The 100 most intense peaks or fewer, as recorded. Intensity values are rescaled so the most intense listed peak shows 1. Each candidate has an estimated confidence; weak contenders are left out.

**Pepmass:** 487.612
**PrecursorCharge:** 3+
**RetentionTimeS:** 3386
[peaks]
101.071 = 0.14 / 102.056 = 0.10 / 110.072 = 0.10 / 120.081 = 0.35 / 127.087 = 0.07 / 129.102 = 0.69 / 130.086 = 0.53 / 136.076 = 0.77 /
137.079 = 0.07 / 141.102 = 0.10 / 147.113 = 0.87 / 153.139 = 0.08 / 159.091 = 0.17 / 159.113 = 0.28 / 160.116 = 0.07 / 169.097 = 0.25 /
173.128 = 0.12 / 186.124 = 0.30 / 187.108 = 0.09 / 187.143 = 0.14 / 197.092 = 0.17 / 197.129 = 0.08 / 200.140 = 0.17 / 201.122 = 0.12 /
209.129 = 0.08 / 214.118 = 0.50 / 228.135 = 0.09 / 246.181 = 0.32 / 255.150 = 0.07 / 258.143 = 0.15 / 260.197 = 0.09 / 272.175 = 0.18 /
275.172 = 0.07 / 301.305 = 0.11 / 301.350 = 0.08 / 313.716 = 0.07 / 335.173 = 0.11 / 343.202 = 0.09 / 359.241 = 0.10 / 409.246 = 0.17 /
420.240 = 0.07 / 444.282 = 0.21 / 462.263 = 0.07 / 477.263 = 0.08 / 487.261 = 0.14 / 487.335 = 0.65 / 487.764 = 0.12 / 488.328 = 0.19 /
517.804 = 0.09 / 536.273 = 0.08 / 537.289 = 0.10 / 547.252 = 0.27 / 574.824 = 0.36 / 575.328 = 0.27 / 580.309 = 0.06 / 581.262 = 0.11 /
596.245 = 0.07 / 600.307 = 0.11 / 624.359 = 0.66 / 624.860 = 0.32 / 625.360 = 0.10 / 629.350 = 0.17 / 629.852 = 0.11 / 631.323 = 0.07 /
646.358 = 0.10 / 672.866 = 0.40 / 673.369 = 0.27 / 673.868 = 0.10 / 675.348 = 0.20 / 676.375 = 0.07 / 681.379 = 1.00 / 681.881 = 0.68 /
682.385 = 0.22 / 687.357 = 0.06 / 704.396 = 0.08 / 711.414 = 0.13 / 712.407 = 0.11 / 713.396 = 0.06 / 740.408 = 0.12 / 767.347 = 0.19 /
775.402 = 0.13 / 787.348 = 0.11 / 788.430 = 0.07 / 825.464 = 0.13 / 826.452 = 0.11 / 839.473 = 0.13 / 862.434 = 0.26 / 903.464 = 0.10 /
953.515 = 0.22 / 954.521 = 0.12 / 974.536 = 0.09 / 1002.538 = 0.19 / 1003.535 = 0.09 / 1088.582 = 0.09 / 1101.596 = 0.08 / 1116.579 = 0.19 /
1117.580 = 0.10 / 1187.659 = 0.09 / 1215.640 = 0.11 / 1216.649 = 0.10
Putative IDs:
1. VNVNERLVQYVK [0.98]
PTMs: none
Elemental formula: C65H109N19O19
Explained intensity: 52%
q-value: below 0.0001
Precursor neutral mass: 1459.814 Da
Residues whose order the peaks leave open: E5-L7, V8-Q9
Matched peaks:
Q immonium: 101.071
E immonium: 102.056
y1-H2O: 129.102
y1-NH3: 130.086
Y immonium: 136.076
Y immonium isotope: 137.079
y1: 147.113
a2: 186.124
b2-NH3: 197.092
internal VQ-CO: 200.140
b2: 214.118
internal VQ: 228.135
y2: 246.181
y3: 409.246
y8++: 517.804
y9++: 574.824
y9++ isotope: 575.328
y10++: 624.359
y10++ isotope: 624.860
y10++ 2nd isotope: 625.360
y11-NH3++: 672.866
y11-NH3++ isotope: 673.369
y11-NH3++ 2nd isotope: 673.868
y11++: 681.379
y11++ isotope: 681.881
y11++ 2nd isotope: 682.385
b7: 825.464
a10: 1187.659
b10: 1215.640
b10 isotope: 1216.649

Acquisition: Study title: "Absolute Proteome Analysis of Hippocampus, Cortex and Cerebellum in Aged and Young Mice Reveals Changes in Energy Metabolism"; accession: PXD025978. Sample species: Mus musculus. The sample: strain: C57BL/10J; extract: SDS lysate, MED FASP LysC and trypsin digest. The digesting enzyme was trypsin. Instrument and fragmentation method: Q Exactive HF, HCD.